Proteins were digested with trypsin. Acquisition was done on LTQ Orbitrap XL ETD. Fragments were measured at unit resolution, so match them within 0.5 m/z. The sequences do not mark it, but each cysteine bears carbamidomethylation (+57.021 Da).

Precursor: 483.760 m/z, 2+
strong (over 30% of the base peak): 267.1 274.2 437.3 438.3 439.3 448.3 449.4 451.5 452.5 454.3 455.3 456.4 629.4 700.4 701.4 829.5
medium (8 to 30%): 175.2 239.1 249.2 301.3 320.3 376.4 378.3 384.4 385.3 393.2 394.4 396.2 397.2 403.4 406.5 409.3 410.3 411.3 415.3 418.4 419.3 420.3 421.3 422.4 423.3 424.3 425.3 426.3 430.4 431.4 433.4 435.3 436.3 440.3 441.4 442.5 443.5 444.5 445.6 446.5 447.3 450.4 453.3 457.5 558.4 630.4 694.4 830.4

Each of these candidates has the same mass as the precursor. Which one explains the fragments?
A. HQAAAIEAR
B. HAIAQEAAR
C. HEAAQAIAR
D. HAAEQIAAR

C - HEAAQAIAR. Ion types: b and y; matched: 6 for A, 6 for B, 10 for C and 7 for D.

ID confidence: high, 99%
Explained peaks:
| m/z | ion |
|---|---|
| 175.2 | y(1)+ |
| 430.4 | y(4)+ |
| 558.4 | y(5)+ |
| 629.4 | y(6)+ |
| 700.4 | y(7)+ |
| 829.5 | y(8)+ |
| 415.3 | y(8)++ |
| 267.1 | b(2)+ |
| 409.3 | b(4)+ |
| 249.2 | b(2)-H2O+ |
| 320.3 | b(3)-H2O+ |
| 239.1 | a(2)+ |
| 630.4 | y(6)+ M+1 |
| 701.4 | y(7)+ M+1 |
| 830.4 | y(8)+ M+1 |